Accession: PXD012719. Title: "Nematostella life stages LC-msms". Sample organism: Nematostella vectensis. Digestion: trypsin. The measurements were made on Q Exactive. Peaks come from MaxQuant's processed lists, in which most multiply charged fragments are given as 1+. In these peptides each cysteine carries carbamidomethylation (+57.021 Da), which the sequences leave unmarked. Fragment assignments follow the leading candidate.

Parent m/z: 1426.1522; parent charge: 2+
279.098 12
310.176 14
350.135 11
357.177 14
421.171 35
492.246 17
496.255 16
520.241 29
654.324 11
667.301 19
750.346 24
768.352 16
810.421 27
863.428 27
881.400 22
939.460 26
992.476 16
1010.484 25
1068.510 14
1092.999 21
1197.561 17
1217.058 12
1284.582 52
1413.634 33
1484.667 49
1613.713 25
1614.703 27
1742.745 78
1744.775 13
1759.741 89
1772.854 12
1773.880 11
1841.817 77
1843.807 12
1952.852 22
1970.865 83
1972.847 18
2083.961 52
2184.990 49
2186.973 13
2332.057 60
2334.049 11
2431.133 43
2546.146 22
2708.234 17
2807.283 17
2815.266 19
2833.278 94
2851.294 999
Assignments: [(279.10, "int. YD"), (310.18, "y2"), (350.14, "int. AYD"), (421.17, "b4"), (492.25, "a5"), (496.26, "y3"), (520.24, "b5"), (654.32, "y5"), (667.30, "b6"), (750.35, "b7-H2O"), (768.35, "b7"), (810.42, "y6"), (863.43, "b8-H2O"), (939.46, "y7"), (992.48, "b9-H2O"), (1010.48, "b9"), (1068.51, "y8"), (1093.00, "y18++"), (1197.56, "y9"), (1284.58, "y10"), (1413.63, "y11"), (1484.67, "y12"), (1613.71, "y13"), (1614.70, "y13 M+1"), (1742.75, "y14"), (1841.82, "y15"), (1952.85, "y16-H2O"), (1970.87, "y16"), (2083.96, "y17"), (2184.99, "y18"), (2332.06, "y19"), (2431.13, "y20"), (2546.15, "y21"), (2851.29, "precursor")]
Leading candidate: AAYDVFTLEVEEAESEEERGTWYK
Match confidence: almost certain
Molecular formula: C127H183N29O46 | Share of listed intensity explained: 85% | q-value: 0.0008 | Protein: Fascin (NEMVEDRAFT_v1g182068, A7RUD3) | Position in protein: 393-416 | Organism: Nematostella vectensis